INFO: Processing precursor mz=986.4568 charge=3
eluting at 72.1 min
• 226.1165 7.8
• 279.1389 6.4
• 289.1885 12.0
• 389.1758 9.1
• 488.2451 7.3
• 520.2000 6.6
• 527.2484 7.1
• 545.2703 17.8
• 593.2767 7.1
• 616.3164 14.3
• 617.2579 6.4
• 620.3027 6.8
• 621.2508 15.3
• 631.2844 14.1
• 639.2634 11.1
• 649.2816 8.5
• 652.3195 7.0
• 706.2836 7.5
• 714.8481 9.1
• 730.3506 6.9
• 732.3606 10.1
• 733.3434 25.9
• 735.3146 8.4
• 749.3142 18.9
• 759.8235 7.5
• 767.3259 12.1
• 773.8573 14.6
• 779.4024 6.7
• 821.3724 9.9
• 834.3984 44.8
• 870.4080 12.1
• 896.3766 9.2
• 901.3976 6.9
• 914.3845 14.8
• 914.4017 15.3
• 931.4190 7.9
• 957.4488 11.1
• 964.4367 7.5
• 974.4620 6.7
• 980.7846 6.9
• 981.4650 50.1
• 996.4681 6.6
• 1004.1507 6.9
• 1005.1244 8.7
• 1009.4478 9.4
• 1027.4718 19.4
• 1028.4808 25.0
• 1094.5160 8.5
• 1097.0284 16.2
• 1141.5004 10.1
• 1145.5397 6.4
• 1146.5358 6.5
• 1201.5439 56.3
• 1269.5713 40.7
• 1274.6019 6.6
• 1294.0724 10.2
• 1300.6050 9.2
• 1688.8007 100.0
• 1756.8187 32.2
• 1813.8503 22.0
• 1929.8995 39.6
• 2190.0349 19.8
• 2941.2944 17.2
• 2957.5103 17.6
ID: FESSSTQFINGAPYQVGYFTNDSQAAK
Confidence: 0.99
Not ruled out: none found
Bond coverage: 14 of 26; Protein: Iron complex outermembrane recepter protein (SAMN05444388_101451, A0A1M5GK54); Location: 623-649; Protein's organism: Flavobacterium johnsoniae; Order not fixed by the main ion series: F1-T6, G11-A12, P13-Y14, N21-Q24, A25-K27
Explained peaks: [(289.19, "y3"), (520.20, "b5-H2O"), (545.27, "int PYQVG"), (621.25, "b6-H2O"), (639.26, "b6"), (714.85, "y13++"), (733.34, "y7"), (749.31, "b7-H2O"), (767.33, "b7"), (834.40, "y8"), (896.38, "b8-H2O"), (914.38, "b8"), (957.45, "y18-NH3++"), (964.44, "y9-NH3"), (980.78, "precursor-NH3+++"), (981.47, "y9"), (1009.45, "b9-H2O"), (1027.47, "b9"), (1028.48, "b9 iso1"), (1141.50, "b10"), (1201.54, "y11"), (1269.57, "b12"), (1300.61, "y12"), (1688.80, "y15"), (1756.82, "b16"), (1813.85, "b17")]

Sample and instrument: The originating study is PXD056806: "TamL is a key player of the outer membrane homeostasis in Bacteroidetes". Organism of origin: Flavobacterium johnsoniae. Recorded for this sample: medium: CYE medium. The proteins were cleaved with trypsin. MS instrument: timsTOF Pro.